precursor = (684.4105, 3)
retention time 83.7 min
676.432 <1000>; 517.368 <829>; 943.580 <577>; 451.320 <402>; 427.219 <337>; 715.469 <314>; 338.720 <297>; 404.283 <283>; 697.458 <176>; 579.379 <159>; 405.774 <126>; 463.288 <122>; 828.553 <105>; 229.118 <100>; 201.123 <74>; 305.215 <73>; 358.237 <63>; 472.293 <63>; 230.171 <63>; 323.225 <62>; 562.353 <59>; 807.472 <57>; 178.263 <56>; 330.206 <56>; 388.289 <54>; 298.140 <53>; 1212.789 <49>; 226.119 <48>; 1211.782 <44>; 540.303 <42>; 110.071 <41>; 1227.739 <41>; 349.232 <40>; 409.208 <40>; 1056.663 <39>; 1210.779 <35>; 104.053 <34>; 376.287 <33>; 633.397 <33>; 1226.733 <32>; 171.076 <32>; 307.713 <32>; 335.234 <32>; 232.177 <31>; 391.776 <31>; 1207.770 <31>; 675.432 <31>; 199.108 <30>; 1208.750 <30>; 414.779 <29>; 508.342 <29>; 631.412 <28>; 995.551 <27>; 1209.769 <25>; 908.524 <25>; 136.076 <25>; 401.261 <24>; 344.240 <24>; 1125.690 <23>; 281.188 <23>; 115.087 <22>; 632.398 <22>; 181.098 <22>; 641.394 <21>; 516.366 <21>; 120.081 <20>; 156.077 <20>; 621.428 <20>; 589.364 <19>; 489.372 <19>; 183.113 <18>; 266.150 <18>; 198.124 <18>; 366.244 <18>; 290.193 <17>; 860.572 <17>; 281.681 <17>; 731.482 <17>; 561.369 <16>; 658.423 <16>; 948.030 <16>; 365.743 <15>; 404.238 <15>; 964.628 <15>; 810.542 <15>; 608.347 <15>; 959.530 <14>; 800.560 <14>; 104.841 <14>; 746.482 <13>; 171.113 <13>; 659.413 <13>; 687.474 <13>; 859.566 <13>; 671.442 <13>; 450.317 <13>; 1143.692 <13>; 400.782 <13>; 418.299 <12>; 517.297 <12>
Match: (tmtpro)-VLPTIDLSTMPQK(tmtpro)
Chance of being right: 0.99
Competing matches: none
Modified residues: a TMTpro tag on the N-terminus and a TMTpro tag on K13
Theoretical neutral mass: 2050.1993 Da
Mass error: +5.0 ppm
Matched intensity: 75%
Species: Mus musculus
Order not fixed by the main ion series: P3-T4
Assignments: imm(M) 104.05; int(PT-CO) 171.11; int(PT-H2O) 181.10; int(LS-H2O) 183.11; int(PQ-CO) 198.12; int(PT) 199.11; int(LS) 201.12; int(PQ) 226.12; int(ID) 229.12; y2-NH3²⁺ 281.68; y2²⁺ 290.19; whole tag 305.22; y3-NH3²⁺ 330.21; y3²⁺ 338.72; a1 376.29; y4²⁺ 404.24; b1 404.28; int(PTID) 427.22; y1 451.32; a2 489.37; b2 517.37; int(PTIDL) 540.30; y2-H2O 561.37; y2-NH3 562.35; y2 579.38; y3-H2O 658.42; y3 676.43; a4 687.47; b4-H2O 697.46; b4 715.47; a5 800.56; y4 807.47; b5-H2O 810.54; b5 828.55; y5 908.52; b6 943.58; y6 995.55; b7 1056.66; b8-H2O 1125.69; b8 1143.69; b9-H2O 1226.73; b9-H2O isotope 1227.74

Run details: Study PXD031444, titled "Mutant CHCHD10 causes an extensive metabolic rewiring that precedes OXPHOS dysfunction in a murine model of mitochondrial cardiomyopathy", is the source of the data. The biological source of the sample is Mus musculus. Conditions of this sample: material: heart. Peptides were produced with trypsin as the protease. The mass spectrometer used was Orbitrap Fusion Lumos, with HCD as the fragmentation method.